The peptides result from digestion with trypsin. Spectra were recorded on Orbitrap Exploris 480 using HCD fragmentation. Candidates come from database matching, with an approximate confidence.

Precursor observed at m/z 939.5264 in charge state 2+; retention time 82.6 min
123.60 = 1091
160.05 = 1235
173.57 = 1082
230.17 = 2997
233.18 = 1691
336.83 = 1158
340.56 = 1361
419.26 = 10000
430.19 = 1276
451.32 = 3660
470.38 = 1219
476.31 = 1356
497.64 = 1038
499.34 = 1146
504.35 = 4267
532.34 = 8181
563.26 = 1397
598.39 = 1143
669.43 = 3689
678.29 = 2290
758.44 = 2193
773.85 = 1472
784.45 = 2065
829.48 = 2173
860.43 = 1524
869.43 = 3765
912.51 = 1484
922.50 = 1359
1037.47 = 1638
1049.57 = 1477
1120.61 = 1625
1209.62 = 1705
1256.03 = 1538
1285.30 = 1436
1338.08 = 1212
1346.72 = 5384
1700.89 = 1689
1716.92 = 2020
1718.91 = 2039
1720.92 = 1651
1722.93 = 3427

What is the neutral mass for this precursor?
1877.038 Da, the result of (m/z minus 1.00728) times 2.

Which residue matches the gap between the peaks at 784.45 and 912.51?
The interval measures 128.06 and matches glutamine (Q), residue mass 128.06.

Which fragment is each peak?
451.32 is y1 +K[+304.2071] | 598.39 is y2 +F | 669.43 is y3 +A | 784.45 is y4 +D | 912.51 is y5 +Q | 1049.57 is y6 +H | 1120.61 is y7 +A | 1346.72 is y9 +PE | 419.26 is b1 +[+304.2071]-N | 532.34 is b2 +I | 758.44 is b4 +PE | 829.48 is b5 +A | 1209.62 is b8 +HQD | 504.35 is a2 | 563.26 is int. PEAHQ | 678.29 is int. PEAHQD

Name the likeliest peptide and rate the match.
[+304.2071]-NIPEAHQDAFK[+304.2071], 0.99

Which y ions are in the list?
y1, y2, y3, y4, y5, y6, y7 and y9.

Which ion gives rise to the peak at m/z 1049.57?
The peak at m/z 1049.57 is assigned to y6, which represents the last 6 residues (HQDAFK), charge 1+.

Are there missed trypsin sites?
No, none.

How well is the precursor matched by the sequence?
The theoretical m/z is 939.5219, which gives an error of +4.8 ppm.